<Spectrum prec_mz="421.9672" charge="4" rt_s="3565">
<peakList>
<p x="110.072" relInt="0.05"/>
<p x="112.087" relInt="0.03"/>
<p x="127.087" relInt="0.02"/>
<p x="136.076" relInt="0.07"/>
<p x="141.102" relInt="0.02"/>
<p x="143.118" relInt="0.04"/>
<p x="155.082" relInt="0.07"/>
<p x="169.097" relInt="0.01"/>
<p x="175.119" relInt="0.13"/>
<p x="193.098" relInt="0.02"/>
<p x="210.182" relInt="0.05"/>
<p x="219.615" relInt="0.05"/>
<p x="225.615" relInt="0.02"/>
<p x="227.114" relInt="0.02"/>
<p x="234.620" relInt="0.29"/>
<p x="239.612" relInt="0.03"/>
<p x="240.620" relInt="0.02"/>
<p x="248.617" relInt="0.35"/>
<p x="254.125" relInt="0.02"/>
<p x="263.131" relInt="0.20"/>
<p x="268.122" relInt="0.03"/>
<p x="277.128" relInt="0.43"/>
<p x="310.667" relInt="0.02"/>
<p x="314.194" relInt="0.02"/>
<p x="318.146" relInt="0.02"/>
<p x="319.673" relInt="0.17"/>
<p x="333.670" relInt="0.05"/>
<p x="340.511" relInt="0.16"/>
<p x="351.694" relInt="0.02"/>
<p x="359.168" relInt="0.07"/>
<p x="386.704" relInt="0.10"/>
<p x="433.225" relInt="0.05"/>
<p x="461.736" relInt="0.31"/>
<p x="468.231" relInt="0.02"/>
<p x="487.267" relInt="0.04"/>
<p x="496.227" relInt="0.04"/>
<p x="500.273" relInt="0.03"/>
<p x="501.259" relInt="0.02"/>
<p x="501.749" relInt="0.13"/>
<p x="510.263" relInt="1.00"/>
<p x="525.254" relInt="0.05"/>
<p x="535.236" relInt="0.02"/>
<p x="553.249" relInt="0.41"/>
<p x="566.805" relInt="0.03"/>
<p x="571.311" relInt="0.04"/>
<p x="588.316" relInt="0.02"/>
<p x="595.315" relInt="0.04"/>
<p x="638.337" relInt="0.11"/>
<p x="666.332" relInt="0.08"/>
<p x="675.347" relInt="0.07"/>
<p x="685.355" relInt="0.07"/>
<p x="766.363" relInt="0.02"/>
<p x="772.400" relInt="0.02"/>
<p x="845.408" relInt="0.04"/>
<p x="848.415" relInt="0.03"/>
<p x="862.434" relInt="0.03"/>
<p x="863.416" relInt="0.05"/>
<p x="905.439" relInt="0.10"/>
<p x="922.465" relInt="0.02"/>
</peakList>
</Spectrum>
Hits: {"SRDHGLPGYNAWRR": "confident, 99%"}
Mods: none
Elemental formula: C73H109N27O20
Precursor error: +3.2 ppm
Explained intensity: 75%
Observed mass: 1683.840 Da
Residues whose order the peaks leave open: S1-D3, N10-R13
Assignments: Imm-H at 110.07 | Imm-R-NH3 at 112.09 | int PG-CO at 127.09 | Imm-Y at 136.08 | int PG at 155.08 | y1 at 175.12 | b2-NH3 at 227.11 | b4-H2O^2 at 239.61 | b4^2 at 248.62 | b5-H2O^2 at 268.12 | b5^2 at 277.13 | y2-NH3 at 314.19 | int PGY at 318.15 | b6^2 at 333.67 | y8^3 at 340.51 | y5^2 at 351.69 | b3 at 359.17 | y6^2 at 433.23 | y7^2 at 461.74 | a4 at 468.23 | b4 at 496.23 | y3-NH3 at 500.27 | y8-NH3^2 at 501.75 | y8^2 at 510.26 | a5 at 525.25 | b5-H2O at 535.24 | b5 at 553.25 | y9^2 at 566.81 | y4-NH3 at 571.31 | y10^2 at 595.32 | a6 at 638.34 | b6 at 666.33 | y5-NH3 at 685.36 | y6-NH3 at 848.42 | y7-NH3 at 905.44 | y7 at 922.47

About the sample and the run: In terms of species, the sample is from Homo sapiens. Experimental condition: material: stimulated saliva; extract: LysC and trypsin digest; method: nano-LC C18 reversed phase, Q Exactive HF, top12 DDA HCD. Protease: trypsin. Precursor fragmentation: HCD.